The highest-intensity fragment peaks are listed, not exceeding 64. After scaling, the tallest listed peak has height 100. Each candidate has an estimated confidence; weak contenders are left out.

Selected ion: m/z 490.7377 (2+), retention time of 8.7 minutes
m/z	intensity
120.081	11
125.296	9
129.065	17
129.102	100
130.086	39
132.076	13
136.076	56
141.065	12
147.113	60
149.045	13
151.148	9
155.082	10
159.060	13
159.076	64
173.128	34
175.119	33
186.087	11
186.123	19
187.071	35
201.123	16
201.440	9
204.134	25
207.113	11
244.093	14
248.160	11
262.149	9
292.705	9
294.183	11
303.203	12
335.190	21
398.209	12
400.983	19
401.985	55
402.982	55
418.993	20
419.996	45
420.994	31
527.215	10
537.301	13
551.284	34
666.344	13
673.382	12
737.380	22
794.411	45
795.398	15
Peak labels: {"147.113": "y1 +K", "294.183": "y2 +F", "537.301": "y4 +DK", "666.344": "y5 +E", "737.380": "y6 +A", "794.411": "y7 +G", "187.071": "b2 +DA", "244.093": "b3 +G", "129.102": "y1-H2O", "130.086": "y1-NH3", "159.076": "a2", "120.081": "imm(F)"}
Plausible peptides:
1) DAGAEDKFK, probability 0.99
Modified residues: none; Theoretical neutral mass: 979.4611 Da; Backbone bonds with an ion: 6 of 8; Order not shown by the fragments: D1-A2, D6-K7

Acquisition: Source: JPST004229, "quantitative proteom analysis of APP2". The biological material was derived from Arabidopsis thaliana. The enzyme used for digestion was trypsin. Tandem mass spectra were obtained on Orbitrap Exploris 480 by means of HCD fragmentation.